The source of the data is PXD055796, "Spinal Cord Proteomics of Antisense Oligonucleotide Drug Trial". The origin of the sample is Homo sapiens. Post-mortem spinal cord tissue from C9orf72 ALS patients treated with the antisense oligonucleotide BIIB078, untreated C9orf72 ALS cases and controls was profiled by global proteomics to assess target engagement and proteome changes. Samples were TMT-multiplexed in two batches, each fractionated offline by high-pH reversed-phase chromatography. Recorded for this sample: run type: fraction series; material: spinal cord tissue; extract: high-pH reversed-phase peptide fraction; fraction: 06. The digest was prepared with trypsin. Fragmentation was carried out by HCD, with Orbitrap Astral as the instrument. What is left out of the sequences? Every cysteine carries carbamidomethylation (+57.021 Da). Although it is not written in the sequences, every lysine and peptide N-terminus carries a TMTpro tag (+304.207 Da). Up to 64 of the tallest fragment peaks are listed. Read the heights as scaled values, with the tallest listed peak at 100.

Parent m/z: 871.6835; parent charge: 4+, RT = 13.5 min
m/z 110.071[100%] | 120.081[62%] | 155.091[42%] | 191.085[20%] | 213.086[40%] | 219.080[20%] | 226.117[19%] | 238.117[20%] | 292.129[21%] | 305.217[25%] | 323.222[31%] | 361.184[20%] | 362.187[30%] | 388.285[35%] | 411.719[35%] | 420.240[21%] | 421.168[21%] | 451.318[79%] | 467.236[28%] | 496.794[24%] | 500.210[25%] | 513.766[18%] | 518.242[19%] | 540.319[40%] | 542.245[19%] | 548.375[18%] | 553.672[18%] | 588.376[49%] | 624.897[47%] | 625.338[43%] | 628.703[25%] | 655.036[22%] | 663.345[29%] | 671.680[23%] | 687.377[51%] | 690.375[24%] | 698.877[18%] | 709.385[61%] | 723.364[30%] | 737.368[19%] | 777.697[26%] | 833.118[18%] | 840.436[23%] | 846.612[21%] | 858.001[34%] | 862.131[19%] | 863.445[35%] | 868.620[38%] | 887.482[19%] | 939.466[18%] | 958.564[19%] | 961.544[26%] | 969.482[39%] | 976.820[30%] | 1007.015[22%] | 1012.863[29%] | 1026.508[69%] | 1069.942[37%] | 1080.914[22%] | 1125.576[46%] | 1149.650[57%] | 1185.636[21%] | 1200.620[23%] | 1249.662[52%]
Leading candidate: DFSSVEGVSMEPGTFNVFPCYQLHK (prob. 90%)
Mods: only the fixed ones; Elemental formula: C145[13C]14H237N33[15N]4O46S2; Bonds covered: 10 of 24; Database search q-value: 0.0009; Species: Homo sapiens
Fragment assignments:
imm H 110.071
imm F 120.081
internal-FNV 361.184
b(1) 420.240
y(1) 451.318
y(5)++ 496.794
y(2) 588.376
y(7)++ 625.338
y(8)++ 698.877
b(4)-H2O 723.364
b(5) 840.436
b(6) 969.482
b(7) 1026.508
b(8) 1125.576
y(7) 1249.662